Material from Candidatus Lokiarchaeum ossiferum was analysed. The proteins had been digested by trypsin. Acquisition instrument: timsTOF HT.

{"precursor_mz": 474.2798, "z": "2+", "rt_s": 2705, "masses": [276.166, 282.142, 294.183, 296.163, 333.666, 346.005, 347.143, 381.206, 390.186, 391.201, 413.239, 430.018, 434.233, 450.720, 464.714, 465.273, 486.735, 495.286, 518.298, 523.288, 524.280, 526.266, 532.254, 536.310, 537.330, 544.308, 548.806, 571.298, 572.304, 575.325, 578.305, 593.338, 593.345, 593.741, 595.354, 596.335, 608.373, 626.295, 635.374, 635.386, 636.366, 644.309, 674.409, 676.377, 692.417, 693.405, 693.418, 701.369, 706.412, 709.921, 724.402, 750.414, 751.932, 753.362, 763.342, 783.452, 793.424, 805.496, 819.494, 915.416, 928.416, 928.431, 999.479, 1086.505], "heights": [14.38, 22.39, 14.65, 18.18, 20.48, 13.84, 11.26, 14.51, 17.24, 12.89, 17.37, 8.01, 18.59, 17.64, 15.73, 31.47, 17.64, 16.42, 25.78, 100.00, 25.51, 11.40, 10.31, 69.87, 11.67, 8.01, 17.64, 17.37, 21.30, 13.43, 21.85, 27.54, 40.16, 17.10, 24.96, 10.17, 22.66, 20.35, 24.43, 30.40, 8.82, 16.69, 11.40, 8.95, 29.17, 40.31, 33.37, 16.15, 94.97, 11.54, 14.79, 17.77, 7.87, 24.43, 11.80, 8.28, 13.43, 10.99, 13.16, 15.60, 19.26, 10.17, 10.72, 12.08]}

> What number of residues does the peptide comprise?
Length: 8 residues.

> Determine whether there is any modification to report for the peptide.
None to report.

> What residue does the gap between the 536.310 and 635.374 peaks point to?
Gap of 99.064 observed, consistent with residue mass 99.068 for valine (V).

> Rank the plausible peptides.
QLAVEIFK (very high)

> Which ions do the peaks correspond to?
294.183 -> y2 | 296.163 -> b3-NH3 | 413.239 -> int(LAVE) | 465.273 -> p-H2O 2+ | 518.298 -> y4-H2O | 523.288 -> b5-H2O | 524.280 -> b5-NH3 | 536.310 -> y4 | 635.374 -> y5 | 636.366 -> b6-H2O | 706.412 -> y6 | 783.452 -> b7-H2O | 819.494 -> y7

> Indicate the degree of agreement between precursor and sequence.
We calculate m/z 474.2817, so the error is -3.9 ppm.

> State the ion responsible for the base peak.
m/z 523.288 represents b5-H2O, namely the first 5 residues (QLAVE), charge 1+ after loss of water.

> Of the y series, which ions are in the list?
y2, y4, y5, y6 and y7.